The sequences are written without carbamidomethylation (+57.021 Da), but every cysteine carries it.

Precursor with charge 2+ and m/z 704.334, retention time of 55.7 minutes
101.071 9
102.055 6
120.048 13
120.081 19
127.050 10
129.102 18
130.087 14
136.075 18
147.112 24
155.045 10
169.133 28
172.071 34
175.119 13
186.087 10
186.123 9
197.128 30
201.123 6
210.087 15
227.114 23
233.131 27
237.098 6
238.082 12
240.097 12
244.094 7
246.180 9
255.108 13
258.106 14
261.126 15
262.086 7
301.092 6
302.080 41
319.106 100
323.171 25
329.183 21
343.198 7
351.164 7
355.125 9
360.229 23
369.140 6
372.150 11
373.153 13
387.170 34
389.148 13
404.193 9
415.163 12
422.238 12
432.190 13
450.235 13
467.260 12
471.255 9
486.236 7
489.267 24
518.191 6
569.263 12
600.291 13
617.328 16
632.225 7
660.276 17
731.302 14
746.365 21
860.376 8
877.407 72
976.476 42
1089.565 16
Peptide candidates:
1. GNM(+15.99)LVMEQENVK	high, 99%
Mods: oxidation on M3
Share of listed intensity explained: 63%
Cleavages seen: 10 of 11
Measured neutral mass: 1406.653 Da
Specificity: one end was not made by the enzyme
Assigned peaks: y1 = 147.112 | y2 = 246.180 | y3 = 360.229 | y4 = 489.267 | y5 = 617.328 | y6 = 746.365 | y7 = 877.407 | y8 = 976.476 | y9 = 1089.565 | b2 = 172.071 | b3 = 319.106 | b4 = 432.190 | y1-H2O = 129.102 | y1-NH3 = 130.087 | y3-NH3 = 343.198 | y4-H2O = 471.255 | y5-NH3 = 600.291 | y7-NH3 = 860.376 | b2-NH3 = 155.045 | b3-CH4SO = 255.108 | b3-H2O = 301.092 | b3-NH3 = 302.080 | b4-NH3 = 415.163 | b5-CH4SO = 467.260 | a4 = 404.193 | internal-M(+15.99)L-CO = 233.131 | internal-EQ-H2O = 240.097 | internal-EN = 244.094 | internal-EQ = 258.106 | internal-M(+15.99)L = 261.126 | internal-NM(+15.99) = 262.086 | internal-QEN = 372.150 | internal-MEQ = 389.148 | internal-MEQE = 518.191 | immonium Q = 101.071 | immonium E = 102.055

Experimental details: The sample analysed here came from Arabidopsis thaliana. Protein cleavage by trypsin. How were the spectra acquired? On Q Exactive Plus, using HCD.